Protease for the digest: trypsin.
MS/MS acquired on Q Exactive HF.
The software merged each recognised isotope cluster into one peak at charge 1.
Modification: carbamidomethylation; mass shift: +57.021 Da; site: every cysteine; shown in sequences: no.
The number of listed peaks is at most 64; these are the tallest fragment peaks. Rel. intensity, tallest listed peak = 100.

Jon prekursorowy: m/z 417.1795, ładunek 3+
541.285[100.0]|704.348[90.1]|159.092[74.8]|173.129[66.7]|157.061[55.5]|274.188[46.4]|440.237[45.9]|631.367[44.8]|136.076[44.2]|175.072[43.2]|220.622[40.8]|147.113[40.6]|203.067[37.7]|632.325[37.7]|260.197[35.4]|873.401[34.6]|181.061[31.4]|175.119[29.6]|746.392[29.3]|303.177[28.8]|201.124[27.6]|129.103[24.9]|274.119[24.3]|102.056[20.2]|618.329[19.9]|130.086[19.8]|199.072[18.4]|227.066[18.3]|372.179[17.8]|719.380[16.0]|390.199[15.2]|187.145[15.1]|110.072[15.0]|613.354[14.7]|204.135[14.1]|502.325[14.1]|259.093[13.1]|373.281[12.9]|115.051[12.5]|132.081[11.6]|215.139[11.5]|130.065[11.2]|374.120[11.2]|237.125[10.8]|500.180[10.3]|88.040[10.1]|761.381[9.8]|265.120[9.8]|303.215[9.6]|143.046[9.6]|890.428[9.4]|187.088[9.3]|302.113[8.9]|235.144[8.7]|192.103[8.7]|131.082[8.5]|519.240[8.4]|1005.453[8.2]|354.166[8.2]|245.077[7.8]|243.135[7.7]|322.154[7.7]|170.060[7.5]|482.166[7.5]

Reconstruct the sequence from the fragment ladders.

The neutral mass calculated from the precursor m/z 417.1795 and charge 3+ is 1248.517 Da.

y series | from C-terminus | start H2O + H+ (19.018):
y1 175.119: +156.101 = R
y2 303.177: +128.058 = Q
y3 440.237: +137.060 = H
y4 541.285: +101.048 = T
y5 704.348: +163.063 = Y
y6 890.428: +186.080 = W
y7 1005.453: +115.025 = D
Last y ion to MH+: 244.07 = a gap that fits D + E, or M(+15.99) + P (order open)

These steps get as far as <gap 244.07>DWYTHQR, leaving the gaps open.

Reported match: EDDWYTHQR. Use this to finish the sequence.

ED accounts for the 244.07 gap (calc. 244.070).
Peptide mass: 1248.516 Da (calculated).

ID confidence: 99%
What each peak is: {"88.040": "immonium D", "102.056": "a1", "110.072": "immonium H", "136.076": "immonium Y", "159.092": "immonium W", "175.119": "y1", "220.622": "y3²⁺", "227.066": "b2-H2O", "245.077": "b2", "303.177": "y2", "440.237": "y3", "541.285": "y4", "704.348": "y5", "873.401": "y6-NH3", "890.428": "y6", "1005.453": "y7"}